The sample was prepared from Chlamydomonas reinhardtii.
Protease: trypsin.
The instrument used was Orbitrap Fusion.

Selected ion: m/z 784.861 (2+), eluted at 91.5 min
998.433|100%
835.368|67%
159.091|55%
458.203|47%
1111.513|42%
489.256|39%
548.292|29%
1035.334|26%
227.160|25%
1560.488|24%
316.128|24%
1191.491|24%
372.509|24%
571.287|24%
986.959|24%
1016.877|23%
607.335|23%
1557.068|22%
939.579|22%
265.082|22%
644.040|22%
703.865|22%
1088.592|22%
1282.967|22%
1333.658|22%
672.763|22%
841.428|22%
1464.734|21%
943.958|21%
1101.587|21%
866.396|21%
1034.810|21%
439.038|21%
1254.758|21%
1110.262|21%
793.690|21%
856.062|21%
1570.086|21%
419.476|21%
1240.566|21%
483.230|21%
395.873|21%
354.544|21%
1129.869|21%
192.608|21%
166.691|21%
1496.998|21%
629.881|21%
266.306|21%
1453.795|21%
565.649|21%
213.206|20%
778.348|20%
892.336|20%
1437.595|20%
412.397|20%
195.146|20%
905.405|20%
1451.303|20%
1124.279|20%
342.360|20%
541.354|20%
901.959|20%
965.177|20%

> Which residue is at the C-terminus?
R, that is, arginine.

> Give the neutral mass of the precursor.
Neutral mass = 2 × (m/z − 1.00728) = 1567.707 Da.

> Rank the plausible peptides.
  AAWELYGSSDWQR, 0.99

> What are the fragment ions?
489.256 -> y3 +WQR, 778.348 -> y6 +SSD, 835.368 -> y7 +G, 998.433 -> y8 +Y, 1111.513 -> y9 +L, 1240.566 -> y10 +E, 458.203 -> b4, 571.287 -> b5 +L, 159.091 -> immonium W

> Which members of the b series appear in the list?
b4 and b5.

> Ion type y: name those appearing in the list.
y3, y6, y7, y8, y9 and y10.